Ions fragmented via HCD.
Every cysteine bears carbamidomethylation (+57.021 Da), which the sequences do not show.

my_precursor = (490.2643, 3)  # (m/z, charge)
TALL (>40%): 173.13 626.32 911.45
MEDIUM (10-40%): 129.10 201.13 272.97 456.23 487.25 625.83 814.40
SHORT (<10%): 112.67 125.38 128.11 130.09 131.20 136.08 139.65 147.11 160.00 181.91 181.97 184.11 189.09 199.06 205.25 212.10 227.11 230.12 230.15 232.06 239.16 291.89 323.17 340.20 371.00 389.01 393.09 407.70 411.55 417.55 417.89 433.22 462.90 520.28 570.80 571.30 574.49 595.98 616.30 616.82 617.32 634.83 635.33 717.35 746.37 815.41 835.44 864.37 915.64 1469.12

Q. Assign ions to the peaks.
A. a2 at 173.13, y9 at 911.45, y12-NH3 2+ at 626.32, y12-H2O 2+ at 625.83, y9 2+ at 456.23, y1-H2O at 129.10, b2 at 201.13, y8 at 814.40, y5 at 487.25, b10 2+ at 520.28, internal GGP at 212.10, y6 at 616.30, internal TK at 230.15, y12 2+ at 634.83, y1 at 147.11, y11 2+ isotope at 571.30, y11 2+ at 570.80, y7 at 717.35, y8 2+ at 407.70, y1-NH3 at 130.09, internal PE at 227.11, internal QT at 230.12

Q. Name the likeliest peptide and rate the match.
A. {"SLQTKPPTEGGPEK": "99%"}

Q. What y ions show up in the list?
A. y1, y5, y6, y7, y8, y9, y11 and y12.

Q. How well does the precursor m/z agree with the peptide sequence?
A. The calculated value is m/z 490.2596, and the resulting error is +9.6 ppm.

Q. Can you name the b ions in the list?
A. b2 and b10.